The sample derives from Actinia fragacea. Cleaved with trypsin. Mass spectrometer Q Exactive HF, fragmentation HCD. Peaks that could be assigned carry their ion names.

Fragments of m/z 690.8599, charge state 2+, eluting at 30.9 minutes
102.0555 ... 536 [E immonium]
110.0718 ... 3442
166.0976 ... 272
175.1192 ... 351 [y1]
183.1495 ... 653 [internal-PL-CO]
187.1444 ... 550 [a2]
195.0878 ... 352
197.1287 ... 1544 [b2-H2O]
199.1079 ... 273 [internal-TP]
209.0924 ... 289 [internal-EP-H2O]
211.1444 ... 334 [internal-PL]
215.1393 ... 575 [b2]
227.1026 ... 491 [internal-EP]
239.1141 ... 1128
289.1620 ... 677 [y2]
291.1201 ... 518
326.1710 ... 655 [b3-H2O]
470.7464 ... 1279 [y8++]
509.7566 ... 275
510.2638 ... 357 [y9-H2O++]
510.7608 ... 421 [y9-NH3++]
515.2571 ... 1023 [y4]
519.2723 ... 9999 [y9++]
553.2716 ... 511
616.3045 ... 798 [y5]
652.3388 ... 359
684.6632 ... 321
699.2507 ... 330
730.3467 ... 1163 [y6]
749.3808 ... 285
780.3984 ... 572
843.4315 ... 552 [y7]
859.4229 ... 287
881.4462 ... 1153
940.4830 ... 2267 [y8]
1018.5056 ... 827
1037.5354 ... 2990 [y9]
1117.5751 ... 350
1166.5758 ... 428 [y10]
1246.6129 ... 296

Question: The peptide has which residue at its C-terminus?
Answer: Arginine (R)

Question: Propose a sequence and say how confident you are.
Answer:
1) LTEPPLNTPENR, probability 99%